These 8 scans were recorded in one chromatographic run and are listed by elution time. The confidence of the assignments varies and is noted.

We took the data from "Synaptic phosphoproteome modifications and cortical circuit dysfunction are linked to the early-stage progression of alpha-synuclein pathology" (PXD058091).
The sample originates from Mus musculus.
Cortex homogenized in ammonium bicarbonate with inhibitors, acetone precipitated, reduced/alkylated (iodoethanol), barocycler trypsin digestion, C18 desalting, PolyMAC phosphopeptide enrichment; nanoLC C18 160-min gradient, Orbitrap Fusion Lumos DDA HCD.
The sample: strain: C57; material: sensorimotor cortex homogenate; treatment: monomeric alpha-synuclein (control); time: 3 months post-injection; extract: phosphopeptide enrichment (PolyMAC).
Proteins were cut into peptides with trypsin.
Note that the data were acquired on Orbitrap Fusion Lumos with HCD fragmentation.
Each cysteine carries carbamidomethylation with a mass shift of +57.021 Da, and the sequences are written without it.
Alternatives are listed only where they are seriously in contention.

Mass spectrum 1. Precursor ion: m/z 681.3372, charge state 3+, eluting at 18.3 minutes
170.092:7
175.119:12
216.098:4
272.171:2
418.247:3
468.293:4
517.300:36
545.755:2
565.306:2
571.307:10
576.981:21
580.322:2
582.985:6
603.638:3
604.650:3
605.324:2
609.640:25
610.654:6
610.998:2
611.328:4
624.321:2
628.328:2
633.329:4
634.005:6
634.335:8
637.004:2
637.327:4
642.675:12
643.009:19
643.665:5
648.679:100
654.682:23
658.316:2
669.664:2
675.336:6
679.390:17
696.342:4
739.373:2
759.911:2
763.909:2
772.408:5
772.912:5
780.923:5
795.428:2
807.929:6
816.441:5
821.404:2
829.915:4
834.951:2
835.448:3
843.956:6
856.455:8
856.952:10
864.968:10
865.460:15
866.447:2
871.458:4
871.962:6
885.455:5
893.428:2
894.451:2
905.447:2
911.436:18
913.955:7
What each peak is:
175.119 y1 +R
468.293 y4 +PPV
679.390 y6 +PN
418.247 y7++ +R
517.300 y9++ +PT
829.915 y15++
913.955 y17++ +PA
609.640 y17+++
216.098 b3 +GGT
565.306 y5-NH3
580.322 y11-H3PO4++
780.923 y15-H3PO4++
821.404 y15-NH3++
816.441 y16-H3PO4++
864.968 y17-H3PO4++
905.447 y17-NH3++
911.436 b11-H3PO4
885.455 b19-H3PO4++
648.679 precursor-H3PO4+++
675.336 precursor-H2O+++
Proposed peptide: GGTPAGSTRGS(+79.97)PTRPNPPVR
Confidence: 90%
Mods: phosphorylation on S11; Molecular formula: C81H137N30O30P; Error: +2.1 ppm; Backbone bonds with an ion: 7 of 19; Protein match: Dihydropyrimidinase-related protein 3 (Dpysl3, Q62188); Position in protein: 512-531

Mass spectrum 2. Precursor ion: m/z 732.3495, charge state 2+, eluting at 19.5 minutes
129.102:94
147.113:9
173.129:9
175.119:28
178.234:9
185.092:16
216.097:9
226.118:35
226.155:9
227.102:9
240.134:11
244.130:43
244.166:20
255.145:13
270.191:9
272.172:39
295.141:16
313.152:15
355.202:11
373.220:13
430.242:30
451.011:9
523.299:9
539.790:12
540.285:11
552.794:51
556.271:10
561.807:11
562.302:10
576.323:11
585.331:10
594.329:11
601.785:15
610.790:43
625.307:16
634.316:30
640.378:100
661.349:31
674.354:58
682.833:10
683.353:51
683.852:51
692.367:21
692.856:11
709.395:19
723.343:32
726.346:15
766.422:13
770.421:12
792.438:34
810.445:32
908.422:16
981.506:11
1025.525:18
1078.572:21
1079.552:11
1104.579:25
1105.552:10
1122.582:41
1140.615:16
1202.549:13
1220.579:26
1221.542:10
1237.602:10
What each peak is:
175.119 y1 +R
272.172 y2 +P
373.220 y3 +T
430.242 y4 +G
640.378 y6 +PL
908.422 y8 +TS(+79.97)
1220.579 y11 +PSQ
610.790 y11++
244.130 b2 +KD
556.271 b5 +PSQ
255.145 y2-NH3
709.395 y7-H3PO4
810.445 y8-H3PO4
1122.582 y11-H3PO4
1202.549 y11-H2O
601.785 y11-H2O++
226.118 b2-H2O
227.102 b2-NH3
726.346 b7-H3PO4
683.353 precursor-H3PO4++
723.343 precursor-H2O++
185.092 int(PS)
216.097 int(SQ)
295.141 int(PSQ-H2O)
313.152 int(PSQ)
683.852 precursor-H3PO4++ isotope
Proposed peptide: KDPSQTS(+79.97)PLGTPR
Confidence: 98%
Mods: phosphorylation on S7; Molecular formula: C58H99N18O24P; Error: +1.9 ppm; Backbone bonds with an ion: 7 of 12; Protein match: Pleckstrin homology domain-containing family A member 6 (Plekha6, Q7TQG1); Position in protein: 858-870

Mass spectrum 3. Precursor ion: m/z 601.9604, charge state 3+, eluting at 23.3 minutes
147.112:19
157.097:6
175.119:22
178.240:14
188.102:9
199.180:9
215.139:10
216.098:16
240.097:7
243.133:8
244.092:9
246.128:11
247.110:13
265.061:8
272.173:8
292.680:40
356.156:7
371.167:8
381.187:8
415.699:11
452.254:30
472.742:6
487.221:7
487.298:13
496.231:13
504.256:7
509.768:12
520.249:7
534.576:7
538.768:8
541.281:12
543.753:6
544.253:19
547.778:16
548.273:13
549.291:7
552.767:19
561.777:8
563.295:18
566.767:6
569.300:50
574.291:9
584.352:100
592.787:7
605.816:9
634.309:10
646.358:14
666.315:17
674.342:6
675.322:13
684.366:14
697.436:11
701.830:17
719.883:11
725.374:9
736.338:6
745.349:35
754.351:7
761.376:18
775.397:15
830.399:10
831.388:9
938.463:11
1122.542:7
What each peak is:
175.119 y1 +R
272.173 y2 +P
487.298 y4 +SK
584.352 y5 +P
292.680 y5++
697.436 y6 +L
684.366 y13++
719.883 y14++ +A
265.061 b2 +S(+79.97)P
1122.542 b12-H3PO4
561.777 b12-H3PO4++
569.300 precursor-H3PO4+++
244.092 int(AGD)
Proposed peptide: S(+79.97)PTAGDKDGPTLPSKPR
Confidence: 95%
Mods: phosphorylation on S1; Molecular formula: C73H123N22O29P; Error: +1.6 ppm; Backbone bonds with an ion: 8 of 16; Protein match: Sodium/potassium/calcium exchanger 2 (Slc24a2, Q8BUN9); Position in protein: 312-328

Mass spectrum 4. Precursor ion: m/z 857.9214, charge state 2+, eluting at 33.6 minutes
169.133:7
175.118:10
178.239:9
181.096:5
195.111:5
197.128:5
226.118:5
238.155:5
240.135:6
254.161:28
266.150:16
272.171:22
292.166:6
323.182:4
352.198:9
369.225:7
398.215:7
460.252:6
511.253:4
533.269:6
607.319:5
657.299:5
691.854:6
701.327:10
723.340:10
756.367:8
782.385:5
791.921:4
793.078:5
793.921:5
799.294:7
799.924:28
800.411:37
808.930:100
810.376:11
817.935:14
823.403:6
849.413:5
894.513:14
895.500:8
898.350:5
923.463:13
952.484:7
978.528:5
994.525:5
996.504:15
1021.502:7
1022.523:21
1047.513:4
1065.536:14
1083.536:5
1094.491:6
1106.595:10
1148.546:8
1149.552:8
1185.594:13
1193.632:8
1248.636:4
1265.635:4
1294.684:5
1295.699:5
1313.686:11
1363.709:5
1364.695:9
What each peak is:
175.118 y1 +R
272.171 y2 +P
369.225 y3 +P
894.513 y8
1106.595 y10 +PD
1193.632 y11 +S
1294.684 y12 +T
254.161 b2 +RP
352.198 y3-NH3
1363.709 y13-H3PO4
323.182 b3-H3PO4
723.340 b7-H3PO4
1248.636 b12-H3PO4
808.930 precursor-H3PO4++
849.413 precursor-NH3++
Proposed peptide: RPS(+79.97)TSPDVLQGQPPR
Confidence: 90%
Mods: phosphorylation on S3; Molecular formula: C69H116N23O26P; Error: +4.8 ppm; Backbone bonds with an ion: 8 of 14; Protein match: Ubiquitin-conjugating enzyme E2 J1 (Ube2j1, Q9JJZ4); Position in protein: 264-278

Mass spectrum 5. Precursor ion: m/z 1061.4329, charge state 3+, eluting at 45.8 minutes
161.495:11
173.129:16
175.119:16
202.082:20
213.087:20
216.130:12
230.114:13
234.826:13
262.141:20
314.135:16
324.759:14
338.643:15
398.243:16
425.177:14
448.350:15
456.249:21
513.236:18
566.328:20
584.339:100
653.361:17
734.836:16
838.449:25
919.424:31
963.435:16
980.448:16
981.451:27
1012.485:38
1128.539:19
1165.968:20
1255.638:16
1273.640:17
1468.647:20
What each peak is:
262.141 y2 +DK
584.339 y5 +PPK
980.448 y9
1468.647 y13
734.836 y13++
202.082 b3 +GGS
566.328 y5-H2O
653.361 y6-H3PO4
963.435 y9-NH3
1273.640 y12-H3PO4
230.114 int(GAT)
314.135 int(TDP)
Proposed peptide: GGSLGCQTETDPDTQS(+79.97)PPYMGATS(+79.97)PPKDK
Confidence: 50%
Could also be: GGSLGCQTET(+79.97)DPDTQSPPYMGATS(+79.97)PPKDK - 10%; GGSLGCQT(+79.97)ETDPDTQSPPYMGATS(+79.97)PPKDK - 10%; GGSLGCQTETDPDT(+79.97)QSPPYMGATS(+79.97)PPKDK - 10%
Protein match: Protein piccolo (Pclo, Q9QYX7); Position in protein: 3491-3519

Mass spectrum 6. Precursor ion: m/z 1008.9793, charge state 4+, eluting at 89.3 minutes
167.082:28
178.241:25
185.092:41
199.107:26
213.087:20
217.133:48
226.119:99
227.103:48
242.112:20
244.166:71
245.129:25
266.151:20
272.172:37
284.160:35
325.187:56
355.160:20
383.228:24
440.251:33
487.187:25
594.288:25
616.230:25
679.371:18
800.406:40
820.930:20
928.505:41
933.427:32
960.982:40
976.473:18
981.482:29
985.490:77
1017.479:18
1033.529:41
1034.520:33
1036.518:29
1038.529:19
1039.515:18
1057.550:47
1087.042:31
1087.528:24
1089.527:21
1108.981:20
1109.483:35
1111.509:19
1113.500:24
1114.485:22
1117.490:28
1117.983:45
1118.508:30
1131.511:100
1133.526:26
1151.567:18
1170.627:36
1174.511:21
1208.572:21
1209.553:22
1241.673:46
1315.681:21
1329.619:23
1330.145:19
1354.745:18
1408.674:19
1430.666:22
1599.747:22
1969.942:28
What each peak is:
244.166 y2 +PK
800.406 y7
928.505 y8 +K
1057.550 y9 +E
1170.627 y10 +L
1241.673 y11 +A
1354.745 y12 +L
1969.942 y17
985.490 y17++
1208.572 y21++
1329.619 y23++ +LE
1133.526 y30+++
1017.479 b9
1131.511 b10 +N
976.473 y17-H2O++
440.251 b4-H3PO4
1033.529 b10-H3PO4
1113.500 b10-H2O
1114.485 b10-NH3
1599.747 b14-H2O
355.160 int(EQP)
487.187 int(PEME)
594.288 int(PPPSTN)
616.230 int(PEMEE)
Proposed peptide: KLES(+79.97)PPPSTNPFLEDETTPEMEELALEKGELEQPK
Confidence: 85%
Mods: phosphorylation on S4; Molecular formula: C173H275N40O66PS; Error: +0.8 ppm; Backbone bonds with an ion: 13 of 34; Protein match: Vacuolar protein sorting-associated protein 53 homolog (Vps53, Q8CCB4); Position in protein: 374-408

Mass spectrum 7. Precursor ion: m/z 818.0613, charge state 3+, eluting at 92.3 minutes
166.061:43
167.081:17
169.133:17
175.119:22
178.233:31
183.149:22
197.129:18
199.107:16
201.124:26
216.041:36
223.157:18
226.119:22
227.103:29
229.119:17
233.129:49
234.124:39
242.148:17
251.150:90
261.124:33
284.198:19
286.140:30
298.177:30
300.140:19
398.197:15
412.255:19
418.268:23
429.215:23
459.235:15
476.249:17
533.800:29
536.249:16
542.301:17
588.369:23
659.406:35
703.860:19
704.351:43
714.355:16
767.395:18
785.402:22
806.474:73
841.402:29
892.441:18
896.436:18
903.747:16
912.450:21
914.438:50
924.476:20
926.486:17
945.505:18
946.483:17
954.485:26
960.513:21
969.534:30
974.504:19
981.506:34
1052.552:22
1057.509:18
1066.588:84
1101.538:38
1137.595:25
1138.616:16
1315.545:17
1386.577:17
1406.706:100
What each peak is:
418.268 y4
588.369 y6 +GI
659.406 y7 +A
806.474 y8 +F
969.534 y9 +Y
1066.588 y10 +P
533.800 y10++
284.198 b3 +IGI
785.402 b8
914.438 b9 +E
1315.545 b12 +Y(+79.97)TG
1386.577 b13 +A
201.124 y4-NH3++
767.395 b8-H2O
896.436 b9-H2O
226.119 int(GAP)
242.148 int(AGI)
536.249 int(PYFAG)
216.041 immonium Y(ph)
Proposed peptide: IGIVGGCQEY(+79.97)TGAPYFAGISALK
Confidence: 85%
Could also be: IGIVGGCQEYT(+79.97)GAPYFAGISALK - 5%
Mods: phosphorylation on Y10; Molecular formula: C108H167N26O35PS; Error: +3.1 ppm; Backbone bonds with an ion: 10 of 22; Protein match: ATP-dependent (S)-NAD(P)H-hydrate dehydratase (Naxd, Q9CZ42); Position in protein: 72-94

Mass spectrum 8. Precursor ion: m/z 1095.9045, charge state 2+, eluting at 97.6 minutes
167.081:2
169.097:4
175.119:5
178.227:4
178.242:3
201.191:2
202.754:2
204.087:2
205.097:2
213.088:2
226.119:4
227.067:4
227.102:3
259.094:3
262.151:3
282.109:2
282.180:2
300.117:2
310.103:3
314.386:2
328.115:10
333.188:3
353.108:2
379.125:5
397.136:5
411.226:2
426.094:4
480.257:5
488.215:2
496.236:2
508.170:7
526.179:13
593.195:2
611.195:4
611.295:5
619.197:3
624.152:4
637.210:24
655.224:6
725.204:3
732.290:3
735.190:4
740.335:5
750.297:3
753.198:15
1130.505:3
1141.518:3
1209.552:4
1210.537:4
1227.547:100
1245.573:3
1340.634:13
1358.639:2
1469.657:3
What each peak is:
175.119 y1 +R
262.151 y2 +S
333.188 y3 +A
480.257 y4 +F
611.295 y5 +M
740.335 y6 +E
1130.505 y9 +NFE
1227.547 y10 +P
1340.634 y11 +I
1469.657 y12 +E
426.094 b3 +(+42.01)-S(+79.97)DT
1209.552 y10-H2O
227.067 b2-H3PO4
328.115 b3-H3PO4
624.152 b5-H3PO4
753.198 b6-H3PO4
259.094 int(EE)
488.215 int(PNFE)
Proposed peptide: (+42.01)-S(+79.97)DTS(+79.97)EEIPNFEEMFASR
Confidence: 75%
Could also be: (+42.01)-SDT(+79.97)S(+79.97)EEIPNFEEMFASR - 20%
Protein match: RNA guanine-N7 methyltransferase activating subunit (Ramac, Q9CQY2); Position in protein: 2-18